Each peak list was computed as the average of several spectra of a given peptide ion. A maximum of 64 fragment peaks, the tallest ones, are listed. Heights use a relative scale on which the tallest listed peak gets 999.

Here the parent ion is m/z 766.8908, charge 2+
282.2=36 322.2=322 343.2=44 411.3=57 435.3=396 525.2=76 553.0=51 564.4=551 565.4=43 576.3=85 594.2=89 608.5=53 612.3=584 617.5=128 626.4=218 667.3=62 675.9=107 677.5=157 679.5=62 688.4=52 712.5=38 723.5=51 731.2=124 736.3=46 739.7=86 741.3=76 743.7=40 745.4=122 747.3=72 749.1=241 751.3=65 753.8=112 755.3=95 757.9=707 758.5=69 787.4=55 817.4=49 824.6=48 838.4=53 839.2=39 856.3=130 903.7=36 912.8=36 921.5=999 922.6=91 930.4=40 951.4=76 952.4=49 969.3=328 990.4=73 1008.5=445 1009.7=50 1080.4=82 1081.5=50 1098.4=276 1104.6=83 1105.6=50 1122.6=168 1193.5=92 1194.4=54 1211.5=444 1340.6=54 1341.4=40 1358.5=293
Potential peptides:
1) Q[Gln->pyro-Glu]AVENSPFLEIFR | high, 99%
Molecular formula: C71H105N17O21; Calculated mass: 1531.7671 Da; Bond coverage: 11 of 12; Protein: Heat shock protein 90 homolog (swo1, P41887)
What each peak is:
322.2,y2
435.3,y3
564.4,y4
677.5,y5
824.6,y6
921.5,y7
1008.5,y8
1122.6,y9
626.4,y10²⁺
675.9,y11²⁺
282.2,b3
411.3,b4
525.2,b5
612.3,b6
856.3,b8
969.3,b9
1098.4,b10
1211.5,b11
1358.5,b12
990.4,y8-H2O
1104.6,y9-H2O
617.5,y10-H2O²⁺
594.2,b6-H2O
838.4,b8-H2O
951.4,b9-H2O
1080.4,b10-H2O
1193.5,b11-H2O
1340.6,b12-H2O
757.9,precursor-H2O²⁺
565.4,y4 isotope
922.6,y7 isotope
1341.4,b12-H2O isotope

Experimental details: Species sampled: Schizosaccharomyces pombe. Peptides were fragmented with CID. Expect fragment mass errors of up to 0.5 m/z.